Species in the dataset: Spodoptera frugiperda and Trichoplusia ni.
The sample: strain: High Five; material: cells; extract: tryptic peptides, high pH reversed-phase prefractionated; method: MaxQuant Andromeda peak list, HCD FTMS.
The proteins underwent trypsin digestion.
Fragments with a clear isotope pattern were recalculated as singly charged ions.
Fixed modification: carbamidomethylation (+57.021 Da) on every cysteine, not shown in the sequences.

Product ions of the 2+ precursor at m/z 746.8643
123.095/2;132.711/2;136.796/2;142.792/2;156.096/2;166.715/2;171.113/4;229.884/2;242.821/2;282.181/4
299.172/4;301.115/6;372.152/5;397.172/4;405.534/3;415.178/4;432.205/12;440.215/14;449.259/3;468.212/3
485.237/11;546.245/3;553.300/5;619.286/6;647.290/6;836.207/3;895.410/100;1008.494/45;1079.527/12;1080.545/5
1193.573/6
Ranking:
1. LGENAIFTTNPCR (prob. 99%)
Molecular formula: C63H101N19O21S
Monoisotopic mass: 1491.7140 Da
Intensity explained: 79%
Bonds covered: 8 of 12
Taxon: Trichoplusia ni
Stretches of unproven order: L1-G2, F7-T8, P11-R13
Ions assigned: 895.410 [y7], 1008.494 [y8], 1079.527 [y9], 432.205 [y3], 485.237 [b5], 301.115 [GEN internal], 1193.573 [y10], 647.290 [y5], 372.152 [GENA internal], 415.178 [y3-NH3], 397.172 [b4-NH3], 171.113 [b2], 299.172 [NAI internal], 546.245 [y4], 468.212 [b5-NH3]